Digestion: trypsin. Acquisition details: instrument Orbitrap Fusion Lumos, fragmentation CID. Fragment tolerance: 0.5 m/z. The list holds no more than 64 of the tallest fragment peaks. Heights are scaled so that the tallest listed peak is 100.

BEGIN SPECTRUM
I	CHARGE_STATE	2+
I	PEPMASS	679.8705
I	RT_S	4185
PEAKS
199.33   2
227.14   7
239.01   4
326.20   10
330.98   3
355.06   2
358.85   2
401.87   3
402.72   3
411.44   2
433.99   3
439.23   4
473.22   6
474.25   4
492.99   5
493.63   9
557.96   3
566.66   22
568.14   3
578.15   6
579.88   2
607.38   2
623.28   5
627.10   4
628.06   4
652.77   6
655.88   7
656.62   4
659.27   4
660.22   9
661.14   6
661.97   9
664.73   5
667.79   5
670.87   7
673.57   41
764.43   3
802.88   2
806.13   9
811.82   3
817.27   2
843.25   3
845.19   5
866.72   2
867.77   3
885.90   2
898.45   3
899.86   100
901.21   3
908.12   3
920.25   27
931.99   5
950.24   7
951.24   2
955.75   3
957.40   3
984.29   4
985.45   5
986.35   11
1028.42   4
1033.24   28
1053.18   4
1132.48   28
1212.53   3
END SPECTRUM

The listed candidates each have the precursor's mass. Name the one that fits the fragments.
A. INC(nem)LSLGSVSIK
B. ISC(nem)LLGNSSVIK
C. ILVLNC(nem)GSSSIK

C, peptide ILVLNC(nem)GSSSIK.

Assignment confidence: 99%
Ions assigned:
b2: 227.14
b3: 326.20
y4: 433.99
b4: 439.23
y10(2+): 566.66
y6: 578.15
y7: 806.13
y8: 920.25
y9: 1033.24
y10: 1132.48
b11: 1212.53